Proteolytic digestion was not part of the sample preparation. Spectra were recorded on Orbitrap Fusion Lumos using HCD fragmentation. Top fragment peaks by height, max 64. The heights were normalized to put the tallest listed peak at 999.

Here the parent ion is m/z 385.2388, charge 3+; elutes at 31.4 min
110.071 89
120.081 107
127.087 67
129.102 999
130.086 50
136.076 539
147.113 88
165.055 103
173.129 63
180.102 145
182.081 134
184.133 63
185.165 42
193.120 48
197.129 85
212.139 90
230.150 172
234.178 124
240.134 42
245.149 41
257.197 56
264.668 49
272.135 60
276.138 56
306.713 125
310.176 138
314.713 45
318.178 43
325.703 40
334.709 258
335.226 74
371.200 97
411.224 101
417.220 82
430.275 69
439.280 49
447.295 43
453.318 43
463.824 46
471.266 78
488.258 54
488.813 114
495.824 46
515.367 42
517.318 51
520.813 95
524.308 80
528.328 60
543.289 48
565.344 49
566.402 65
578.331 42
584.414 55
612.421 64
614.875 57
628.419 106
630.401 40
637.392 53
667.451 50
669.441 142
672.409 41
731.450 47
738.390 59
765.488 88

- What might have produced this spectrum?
  IM(ox)KKLLTKY [0.99]

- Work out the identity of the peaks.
  - 182.081: y1+
- 310.176: y2+
- 411.224: y3+
- 524.308: y4+
- 637.392: y5+
- 765.488: y6+
- 447.295: y7++
- 520.813: y8++
- 517.318: b4+
- 630.401: b5+
- 488.813: y8-CH4SO++
- 197.129: b2-CH4SO+
- 453.318: b4-CH4SO+
- 566.402: b5-CH4SO+
- 136.076: immonium Y